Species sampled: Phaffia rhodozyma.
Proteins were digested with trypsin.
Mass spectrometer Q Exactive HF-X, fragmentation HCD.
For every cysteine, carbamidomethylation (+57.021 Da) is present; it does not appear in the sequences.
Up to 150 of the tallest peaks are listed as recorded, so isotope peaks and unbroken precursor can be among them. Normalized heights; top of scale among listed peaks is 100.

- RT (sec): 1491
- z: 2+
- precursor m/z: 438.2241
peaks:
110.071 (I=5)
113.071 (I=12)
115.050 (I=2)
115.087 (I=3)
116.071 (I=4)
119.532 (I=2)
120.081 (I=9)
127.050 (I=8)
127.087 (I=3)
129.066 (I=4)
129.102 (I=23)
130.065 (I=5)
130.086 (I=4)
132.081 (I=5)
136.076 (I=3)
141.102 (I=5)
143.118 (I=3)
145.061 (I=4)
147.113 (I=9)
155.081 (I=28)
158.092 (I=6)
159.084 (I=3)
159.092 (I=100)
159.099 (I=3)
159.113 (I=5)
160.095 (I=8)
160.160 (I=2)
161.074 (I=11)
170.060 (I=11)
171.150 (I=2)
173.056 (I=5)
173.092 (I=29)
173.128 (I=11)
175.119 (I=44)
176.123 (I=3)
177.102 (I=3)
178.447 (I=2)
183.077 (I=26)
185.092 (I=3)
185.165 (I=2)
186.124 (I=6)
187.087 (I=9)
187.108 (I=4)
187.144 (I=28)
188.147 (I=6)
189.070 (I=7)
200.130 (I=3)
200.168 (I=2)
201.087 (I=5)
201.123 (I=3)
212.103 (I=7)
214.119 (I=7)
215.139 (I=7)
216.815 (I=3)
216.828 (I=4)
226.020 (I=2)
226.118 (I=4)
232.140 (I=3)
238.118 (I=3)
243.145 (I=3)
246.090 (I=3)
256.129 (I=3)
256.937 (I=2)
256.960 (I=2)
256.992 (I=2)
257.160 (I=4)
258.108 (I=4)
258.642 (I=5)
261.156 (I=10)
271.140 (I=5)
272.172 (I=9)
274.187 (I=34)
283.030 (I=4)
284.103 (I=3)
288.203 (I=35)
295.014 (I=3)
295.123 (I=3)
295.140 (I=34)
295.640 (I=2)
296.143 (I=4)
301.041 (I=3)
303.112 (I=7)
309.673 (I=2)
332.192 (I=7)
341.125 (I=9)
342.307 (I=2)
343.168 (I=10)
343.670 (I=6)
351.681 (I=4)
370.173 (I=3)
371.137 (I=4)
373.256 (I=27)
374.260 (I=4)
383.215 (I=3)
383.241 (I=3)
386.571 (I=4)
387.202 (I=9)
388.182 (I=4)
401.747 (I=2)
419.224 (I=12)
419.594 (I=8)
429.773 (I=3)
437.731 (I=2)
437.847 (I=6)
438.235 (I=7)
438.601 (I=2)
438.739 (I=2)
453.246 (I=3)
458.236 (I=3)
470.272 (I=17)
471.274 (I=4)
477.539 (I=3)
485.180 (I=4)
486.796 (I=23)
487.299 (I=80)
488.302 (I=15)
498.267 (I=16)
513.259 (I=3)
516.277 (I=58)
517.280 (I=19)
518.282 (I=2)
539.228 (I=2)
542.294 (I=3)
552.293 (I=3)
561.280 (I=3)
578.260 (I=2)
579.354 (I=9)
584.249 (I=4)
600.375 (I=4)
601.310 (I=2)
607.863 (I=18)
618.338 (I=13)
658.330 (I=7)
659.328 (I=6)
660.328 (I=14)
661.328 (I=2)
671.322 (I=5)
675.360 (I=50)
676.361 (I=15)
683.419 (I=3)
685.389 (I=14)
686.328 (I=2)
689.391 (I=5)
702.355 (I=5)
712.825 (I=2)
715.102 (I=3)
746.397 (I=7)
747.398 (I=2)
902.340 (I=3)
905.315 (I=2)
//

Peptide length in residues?
Length: 8 residues.

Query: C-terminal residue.
Arginine, written R.

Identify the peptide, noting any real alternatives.
EAGMNVVR
Probability: 0.99
Also possible: nothing close

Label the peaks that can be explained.
158.092 is y1-NH3; 173.092 is a2; 175.119 is y1; 176.123 is y1 13C; 183.077 is b2-H2O; 201.087 is b2; 257.160 is y2-NH3; 258.108 is b3; 274.187 is y2; 303.112 is internal-GMN; 309.673 is y5++; 371.137 is b4-H2O; 373.256 is y3; 374.260 is y3 13C; 470.272 is y4-NH3; 471.274 is y4-NH3 13C; 485.180 is b5-H2O; 487.299 is y4; 488.302 is y4 13C; 584.249 is b6-H2O; 601.310 is y5-NH3; 618.338 is y5; 658.330 is y6-NH3; 659.328 is y6-NH3 13C; 675.360 is y6; 676.361 is y6 13C; 746.397 is y7; 747.398 is y7 13C

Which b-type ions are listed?
b2 and b3.

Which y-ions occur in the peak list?
y1, y2, y3, y4, y5, y6 and y7.

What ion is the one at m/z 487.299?
The peak at m/z 487.299 comes from y4, that is, the last 4 residues (NVVR), charge 1+.

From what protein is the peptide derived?
Pyruvate kinase (A0A0F7SM74), residues 56 to 63.